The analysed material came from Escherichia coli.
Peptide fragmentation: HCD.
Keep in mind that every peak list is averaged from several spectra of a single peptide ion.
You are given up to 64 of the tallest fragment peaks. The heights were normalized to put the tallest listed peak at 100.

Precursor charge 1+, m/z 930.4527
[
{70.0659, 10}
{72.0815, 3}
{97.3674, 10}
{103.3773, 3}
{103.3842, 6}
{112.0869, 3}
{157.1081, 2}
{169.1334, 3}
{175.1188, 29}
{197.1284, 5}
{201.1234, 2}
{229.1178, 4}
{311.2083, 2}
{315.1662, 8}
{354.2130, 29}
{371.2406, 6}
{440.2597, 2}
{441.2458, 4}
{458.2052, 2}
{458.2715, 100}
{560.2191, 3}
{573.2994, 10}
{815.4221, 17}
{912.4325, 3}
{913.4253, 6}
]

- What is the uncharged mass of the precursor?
  929.445 Da = 1 × (m/z − 1.00728).

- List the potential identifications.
  DLEDSPVR
Est. probability: 99%
Runners-up: none

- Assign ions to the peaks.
  175.1188 [y1], 371.2406 [y3], 458.2715 [y4], 573.2994 [y5], 815.4221 [y7], 229.1178 [b2], 560.2191 [b5], 157.1081 [y1-H2O], 440.2597 [y4-H2O], 441.2458 [y4-NH3], 201.1234 [a2], 912.4325 [parent-H2O], 913.4253 [parent-NH3], 169.1334 [internal PV-CO], 197.1284 [internal PV], 70.0659 [P immonium], 72.0815 [V immonium], 112.0869 [R-NH3 immonium]

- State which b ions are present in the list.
  b2 and b5.

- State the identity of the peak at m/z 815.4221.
  m/z 815.4221 is y7: the last 7 residues (LEDSPVR), charge 1+.

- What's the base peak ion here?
  Peak m/z 458.2715 -> y4: the last 4 residues (SPVR), charge 1+.